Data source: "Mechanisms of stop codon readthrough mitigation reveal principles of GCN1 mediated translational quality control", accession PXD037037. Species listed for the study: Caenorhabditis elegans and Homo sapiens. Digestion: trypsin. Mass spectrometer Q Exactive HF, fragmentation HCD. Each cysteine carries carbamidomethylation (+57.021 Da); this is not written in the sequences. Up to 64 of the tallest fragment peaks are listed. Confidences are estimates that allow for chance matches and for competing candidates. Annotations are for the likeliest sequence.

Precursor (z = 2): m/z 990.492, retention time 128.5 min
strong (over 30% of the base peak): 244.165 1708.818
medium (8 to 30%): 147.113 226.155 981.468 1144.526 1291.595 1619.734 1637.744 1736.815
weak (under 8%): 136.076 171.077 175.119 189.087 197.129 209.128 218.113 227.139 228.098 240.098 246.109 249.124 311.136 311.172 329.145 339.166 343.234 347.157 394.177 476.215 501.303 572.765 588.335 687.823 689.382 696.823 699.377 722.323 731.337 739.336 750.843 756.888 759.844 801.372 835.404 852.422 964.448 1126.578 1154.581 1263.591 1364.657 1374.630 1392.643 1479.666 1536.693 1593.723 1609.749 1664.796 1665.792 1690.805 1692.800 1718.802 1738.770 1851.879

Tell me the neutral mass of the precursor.
In daltons, 1978.969, from (m/z − 1.00728) × 2.

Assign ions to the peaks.
147.113 is y1, 244.165 is y2, 343.234 is y3, 501.303 is y5, 588.335 is y6, 689.382 is y7, 699.377 is y12 2+, 756.888 is y13 2+, 240.098 is b2, 339.166 is b3, 739.336 is b6, 852.422 is b7, 981.468 is b8, 1144.526 is b9, 572.765 is b9 2+, 1291.595 is b10, 1392.643 is b11, 696.823 is b11 2+, 1479.666 is b12, 1536.693 is b13, 1637.744 is b14, 1736.815 is b15, 226.155 is y2-H2O, 227.139 is y2-NH3, 1374.630 is b11-H2O, 687.823 is b11-H2O 2+, 731.337 is b12-H2O 2+, 759.844 is b13-H2O 2+, 1619.734 is b14-H2O, 1718.802 is b15-H2O, 311.172 is a3, 1609.749 is a14, 1708.818 is a15, 171.077 is int(TS-H2O), 189.087 is int(TS), 197.129 is int(VP), 228.098 is int(TSG-H2O), 246.109 is int(TSG), 249.124 is int(FT), 347.157 is int(TSGT), 136.076 is immonium Y

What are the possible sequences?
{"(-17.03)-QQVEDRLEYFTSGTVPK": "99%"}